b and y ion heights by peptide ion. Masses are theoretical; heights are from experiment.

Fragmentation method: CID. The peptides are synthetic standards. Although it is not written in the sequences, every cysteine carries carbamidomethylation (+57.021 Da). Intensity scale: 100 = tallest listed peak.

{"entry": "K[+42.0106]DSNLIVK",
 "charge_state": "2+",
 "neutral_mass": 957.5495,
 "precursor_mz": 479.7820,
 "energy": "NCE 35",
 "mz_values": [147.113, 236.678, 244.111, 246.181, 286.140, 300.653, 337.216, 357.195, 359.265, 373.172, 394.729, 406.729, 472.349, 487.215, 586.392, 600.299, 673.424, 713.383, 788.451, 812.451],
 "intensity_values": [18, 2, 6, 33, 41, 3, 1, 4, 24, 17, 3, 4, 18, 5, 8, 20, 100, 25, 32, 39],
 "label": ["y1", "y4^2", "b4^2", "y2", "b2", "b5^2", "y6^2", "b6^2", "y3", "b3", "y7^2", "b7^2", "y4", "b4", "y5", "b5", "y6", "b6", "y7", "b7"]}

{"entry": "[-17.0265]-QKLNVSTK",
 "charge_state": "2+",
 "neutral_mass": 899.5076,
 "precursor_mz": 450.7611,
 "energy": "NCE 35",
 "mz_values": [147.113, 240.134, 248.160, 274.656, 283.668, 327.184, 331.198, 335.193, 353.218, 395.245, 434.261, 467.261, 548.304, 566.330, 653.362, 661.388, 754.409],
 "intensity_values": [12, 34, 17, 3, 2, 3, 2, 100, 35, 4, 53, 15, 77, 27, 11, 92, 14],
 "label": ["y1", "b2", "y2", "y5^2", "b5^2", "b6^2", "y6^2", "y3", "b3", "y7^2", "y4", "b4", "y5", "b5", "b6", "y6", "b7"]}

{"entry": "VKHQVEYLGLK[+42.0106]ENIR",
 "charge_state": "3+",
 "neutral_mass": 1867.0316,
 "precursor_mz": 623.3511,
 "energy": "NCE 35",
 "mz_values": [228.171, 266.148, 288.203, 351.201, 361.203, 365.230, 402.246, 407.743, 436.253, 442.735, 493.288, 499.277, 527.788, 531.289, 574.327, 584.330, 592.357, 638.848, 669.382, 688.383, 701.394, 721.399, 733.904, 752.412, 790.925, 814.478, 820.941, 847.467, 871.500, 884.462, 884.989, 984.584, 997.547, 1054.568, 1147.647, 1167.652],
 "intensity_values": [3, 1, 5, 17, 3, 2, 18, 14, 25, 12, 26, 98, 32, 74, 13, 83, 11, 3, 83, 3, 84, 13, 26, 4, 9, 24, 26, 39, 100, 13, 5, 9, 22, 10, 3, 7],
 "label": ["b2", "y4^2", "y2", "y5^2", "b6^2", "b3", "y3", "y6^2", "y7^2", "b7^2", "b4", "b8^2", "b9^2", "y4", "y9^2", "b10^2", "b5", "y10^2", "b11^2", "y11^2", "y5", "b6", "b12^2", "y12^2", "b13^2", "y6", "y13^2", "b14^2", "y7", "b7", "y14^2", "y8", "b8", "b9", "y9", "b10"]}

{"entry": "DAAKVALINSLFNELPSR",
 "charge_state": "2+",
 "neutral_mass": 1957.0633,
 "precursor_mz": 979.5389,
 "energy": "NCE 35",
 "mz_values": [359.204, 386.203, 472.288, 485.272, 492.280, 531.783, 556.309, 601.330, 645.346, 669.393, 701.888, 715.373, 737.407, 782.477, 786.941, 850.988, 862.442, 886.507, 892.483, 896.520, 922.025, 975.526, 1062.558, 1096.636, 1176.601, 1243.704, 1289.685, 1357.747, 1402.769, 1473.806, 1486.790, 1572.874, 1599.874, 1696.927, 1783.959],
 "intensity_values": [47, 9, 32, 22, 1, 1, 13, 12, 1, 26, 1, 31, 3, 42, 2, 22, 44, 10, 1, 14, 35, 3, 38, 15, 100, 13, 80, 7, 42, 71, 24, 27, 65, 3, 4],
 "label": ["y3", "b4", "y4", "b5", "b10^2", "y9^2", "b6", "y5", "y11^2", "b7", "y12^2", "y6", "y13^2", "b8", "y14^2", "y15^2", "y7", "y16^2", "b17^2", "b9", "y17^2", "y8", "y9", "b11", "y10", "b12", "y11", "b13", "y12", "y13", "b14", "y14", "b15", "b16", "b17"]}

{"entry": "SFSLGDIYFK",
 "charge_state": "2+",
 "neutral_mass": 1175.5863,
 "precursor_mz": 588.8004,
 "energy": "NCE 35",
 "mz_values": [235.108, 294.181, 322.140, 435.224, 457.245, 471.750, 492.245, 545.284, 570.329, 607.272, 685.356, 720.356, 742.377, 855.461, 883.420, 942.493, 1030.488],
 "intensity_values": [27, 7, 10, 9, 15, 5, 3, 4, 19, 2, 9, 4, 68, 20, 4, 100, 6],
 "label": ["b2", "y2", "b3", "b4", "y3", "y8^2", "b5", "y9^2", "y4", "b6", "y5", "b7", "y6", "y7", "b8", "y8", "b9"]}

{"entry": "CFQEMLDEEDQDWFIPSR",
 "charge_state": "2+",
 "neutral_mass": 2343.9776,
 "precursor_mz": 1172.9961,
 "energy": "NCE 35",
 "mz_values": [359.204, 436.165, 472.288, 565.208, 619.356, 696.248, 805.436, 809.332, 920.462, 924.359, 1019.447, 1048.521, 1053.402, 1092.981, 1163.548, 1182.444, 1292.591, 1297.471, 1421.633, 1425.530, 1536.660, 1540.557, 1649.744, 1726.636, 1780.785, 1873.704, 1909.827, 1986.788],
 "intensity_values": [66, 2, 28, 4, 23, 4, 21, 8, 14, 9, 5, 10, 9, 3, 16, 3, 14, 8, 16, 7, 22, 11, 11, 13, 5, 27, 2, 100],
 "label": ["y3", "b3", "y4", "b4", "y5", "b5", "y6", "b6", "y7", "b7", "y16^2", "y8", "b8", "y17^2", "y9", "b9", "y10", "b10", "y11", "b11", "y12", "b12", "y13", "b13", "y14", "b14", "y15", "b15"]}

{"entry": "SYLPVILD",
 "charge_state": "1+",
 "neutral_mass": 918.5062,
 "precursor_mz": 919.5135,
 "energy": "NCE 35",
 "mz_values": [360.213, 364.187, 461.239, 556.334, 560.308, 669.418, 673.392, 786.476],
 "intensity_values": [3, 3, 2, 90, 29, 18, 100, 82],
 "label": ["y3", "b3", "b4", "y5", "b5", "y6", "b6", "b7"]}

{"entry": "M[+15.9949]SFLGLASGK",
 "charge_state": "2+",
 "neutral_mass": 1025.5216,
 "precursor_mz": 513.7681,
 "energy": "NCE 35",
 "mz_values": [204.134, 235.075, 291.166, 362.203, 382.143, 396.734, 475.287, 495.227, 532.309, 552.249, 645.393, 665.333, 736.370, 792.461, 823.402, 879.493, 880.423],
 "intensity_values": [6, 36, 21, 32, 59, 3, 10, 39, 100, 3, 77, 8, 8, 55, 4, 11, 5],
 "label": ["y2", "b2", "y3", "y4", "b3", "y8^2", "y5", "b4", "y6", "b5", "y7", "b6", "b7", "y8", "b8", "y9", "b9"]}

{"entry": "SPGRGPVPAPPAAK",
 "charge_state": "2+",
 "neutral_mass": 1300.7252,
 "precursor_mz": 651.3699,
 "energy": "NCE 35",
 "mz_values": [218.150, 289.187, 386.240, 398.215, 455.236, 458.754, 483.293, 507.280, 530.817, 542.799, 552.289, 554.330, 559.327, 578.317, 607.854, 748.410, 819.447, 847.504, 904.525, 916.500, 1084.590, 1155.627],
 "intensity_values": [2, 1, 7, 10, 2, 5, 100, 3, 1, 5, 2, 2, 13, 12, 4, 2, 57, 2, 7, 4, 7, 9],
 "label": ["y2", "y3", "y4", "b4", "b5", "b10^2", "y5", "b11^2", "y11^2", "b12^2", "b6", "y6", "y12^2", "b13^2", "y13^2", "b8", "b9", "y9", "y10", "b10", "b12", "b13"]}

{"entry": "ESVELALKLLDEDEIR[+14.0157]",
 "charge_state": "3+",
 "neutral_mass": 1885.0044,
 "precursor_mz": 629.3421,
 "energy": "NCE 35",
 "mz_values": [189.135, 217.082, 302.219, 316.150, 338.169, 395.682, 431.261, 435.750, 445.193, 452.225, 492.292, 508.767, 546.288, 548.834, 558.277, 572.814, 606.348, 664.875, 670.869, 675.331, 721.417, 728.383, 742.398, 785.938, 790.358, 792.904, 835.472, 849.446, 870.493, 878.988, 903.442, 983.577, 1016.526, 1096.661],
 "intensity_values": [3, 2, 10, 1, 3, 15, 11, 2, 2, 16, 3, 14, 31, 7, 5, 70, 7, 62, 3, 33, 36, 2, 4, 42, 100, 2, 19, 1, 3, 1, 18, 5, 16, 2],
 "label": ["y1", "b2", "y2", "b3", "y5^2", "y6^2", "y3", "b8^2", "b4", "y7^2", "b9^2", "y8^2", "y4", "b10^2", "b5", "y9^2", "b11^2", "y11^2", "b12^2", "y5", "y12^2", "b13^2", "b7", "y13^2", "y6", "b14^2", "y14^2", "b15^2", "b8", "y15^2", "y7", "b9", "y8", "b10"]}

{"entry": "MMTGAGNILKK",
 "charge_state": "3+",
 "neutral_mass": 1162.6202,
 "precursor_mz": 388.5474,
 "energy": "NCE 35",
 "mz_values": [263.088, 364.136, 372.242, 400.753, 451.277, 516.797],
 "intensity_values": [9, 1, 16, 7, 100, 44],
 "label": ["b2", "b3", "y7^2", "y8^2", "y9^2", "y10^2"]}